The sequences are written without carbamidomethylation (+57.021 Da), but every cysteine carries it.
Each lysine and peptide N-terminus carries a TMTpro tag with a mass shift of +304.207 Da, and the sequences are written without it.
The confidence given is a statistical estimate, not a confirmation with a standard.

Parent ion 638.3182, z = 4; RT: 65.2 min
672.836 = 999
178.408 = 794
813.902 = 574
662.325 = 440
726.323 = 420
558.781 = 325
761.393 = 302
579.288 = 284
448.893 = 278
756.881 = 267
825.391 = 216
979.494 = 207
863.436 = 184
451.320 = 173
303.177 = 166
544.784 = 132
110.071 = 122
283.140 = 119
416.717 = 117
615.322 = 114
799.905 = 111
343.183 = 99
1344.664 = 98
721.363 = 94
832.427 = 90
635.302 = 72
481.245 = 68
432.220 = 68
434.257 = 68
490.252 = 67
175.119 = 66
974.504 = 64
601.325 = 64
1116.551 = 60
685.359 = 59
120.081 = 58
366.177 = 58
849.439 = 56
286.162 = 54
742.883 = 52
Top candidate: EHNFFHLDPANVVM[+15.9949]FEQR
ID confidence: 0.99
Monoisotopic mass: 2549.2446 Da
Error: -0.4 ppm
Protein: UDP-N-acetylhexosamine pyrophosphorylase-like protein 1 (UAP1L1, Q3KQV9)
Measured neutral mass: 2549.244 Da
Order not shown by the fragments: none
Peak assignments: 175.119 = y_1, 303.177 = y_2, 432.220 = y_3, 579.288 = y_4, 726.323 = y_5, 825.391 = y_6, 434.257 = b_1, 286.162 = b_2^2, 685.359 = b_3, 343.183 = b_3^2, 832.427 = b_4, 416.717 = b_4^2, 979.494 = b_5, 490.252 = b_5^2, 1116.551 = b_6, 558.781 = b_6^2, 615.322 = b_7^2, 1344.664 = b_8, 672.836 = b_8^2, 448.893 = b_8^3, 721.363 = b_9^2, 481.245 = b_9^3, 756.881 = b_10^2, 813.902 = b_11^2, 863.436 = b_12^2, 662.325 = y_5-64, 761.393 = y_6-64, 974.504 = y_8-64, 283.140 = int(PAN), 366.177 = int(HLD), 110.071 = immonium H, 120.081 = immonium F

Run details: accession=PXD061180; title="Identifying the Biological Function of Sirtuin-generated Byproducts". Species of origin: Homo sapiens. Conditions of this sample: strain: HCT116; material: cell lysate; extract: soluble fraction after 48-58 °C heat gradient; multiplexed treatments: water control, O-acetyl-ADP-ribose, ADP-ribose, nicotinamide, NAD, AMP (1 mM each). Digested with trypsin. Fragmentation was carried out by HCD, with Orbitrap Fusion Lumos as the instrument.